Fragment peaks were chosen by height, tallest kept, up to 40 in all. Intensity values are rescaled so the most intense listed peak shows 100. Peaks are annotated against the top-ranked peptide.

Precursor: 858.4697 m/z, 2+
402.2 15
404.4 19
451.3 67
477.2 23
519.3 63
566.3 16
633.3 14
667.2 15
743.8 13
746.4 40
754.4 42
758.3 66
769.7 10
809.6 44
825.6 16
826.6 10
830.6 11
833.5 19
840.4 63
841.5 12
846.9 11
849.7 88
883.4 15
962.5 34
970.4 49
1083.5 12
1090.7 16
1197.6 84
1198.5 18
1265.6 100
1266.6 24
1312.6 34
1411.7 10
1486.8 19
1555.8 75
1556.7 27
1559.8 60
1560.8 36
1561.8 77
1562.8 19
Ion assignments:
1265.6  b9
849.7  prec-18^2
1197.6  y8
451.3  y1
519.3  b2
970.4  y6
754.4  y4
746.4  b4
962.5  b6
1312.6  y9
1266.6  b9 13C
833.5  b5
404.4  b1
1198.5  y8 13C
566.3  y2
883.4  y5
667.2  y3
633.3  b3
1083.5  y7
ID: (tmtpro)-VDNISESTDK(tmtpro) (prob. 99%)
Chemical formula: C60[13C]14H124N14[15N]4O27 | Theoretical neutral mass: 1714.9234 Da | Bonds covered: 9 of 9 | Protein's organism: Homo sapiens | Neutral mass: 1714.925 Da | Stretches of unproven order: none

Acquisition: Sample species: Homo sapiens. Sample details: strain: neuroblastoma cell line expressing inducible ALK-BirA*; material: cells; extract: streptavidin pull-down of biotinylated proteins. Digestion protease: trypsin. How were the spectra acquired? On Orbitrap Fusion Lumos, using CID. Fragment tolerance: 0.5 m/z.